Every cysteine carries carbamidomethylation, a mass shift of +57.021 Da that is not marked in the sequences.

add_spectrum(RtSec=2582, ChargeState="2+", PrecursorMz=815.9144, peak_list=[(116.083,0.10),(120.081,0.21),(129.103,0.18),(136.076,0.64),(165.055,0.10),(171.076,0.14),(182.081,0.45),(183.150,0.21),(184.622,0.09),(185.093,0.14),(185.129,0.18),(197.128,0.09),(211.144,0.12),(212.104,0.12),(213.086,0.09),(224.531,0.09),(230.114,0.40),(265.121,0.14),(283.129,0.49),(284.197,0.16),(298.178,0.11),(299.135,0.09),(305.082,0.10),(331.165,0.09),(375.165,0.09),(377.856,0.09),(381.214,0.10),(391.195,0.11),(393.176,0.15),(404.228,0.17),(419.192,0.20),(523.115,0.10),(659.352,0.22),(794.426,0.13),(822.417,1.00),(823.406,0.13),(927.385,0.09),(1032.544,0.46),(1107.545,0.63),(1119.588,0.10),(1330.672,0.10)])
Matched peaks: 182.081 = y1+ | 283.129 = y2+ | 404.228 = b4+ | 659.352 = b7+ | 822.417 = b8+ | 1032.544 = b10+ | 1119.588 = b11+ | 265.121 = y2-H2O+ | 393.176 = y3-H2O+ | 1330.672 = b13-H2O+ | 183.150 = int. PI-CO | 185.093 = int. PS | 211.144 = int. PI | 212.104 = int. TQ-H2O | 230.114 = int. TQ | 298.178 = int. PIS | 419.192 = int. PSAY | 120.081 = immonium F | 136.076 = immonium Y
Rank 1: KAGFPSAYPISTQTY (99%)
Theoretical neutral mass: 1629.8039 Da | Mass error: +6.4 ppm | Taxon: Sordaria macrospora | Cleavage: one end was not made by the enzyme | Residues the ladder does not order: K1-F4, P5-A7, P9-I10, T12-Q13

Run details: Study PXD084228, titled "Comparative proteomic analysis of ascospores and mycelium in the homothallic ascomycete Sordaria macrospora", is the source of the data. Species sampled: Sordaria macrospora. Digest: trypsin. MS instrument: Q Exactive HF | fragmentation: HCD.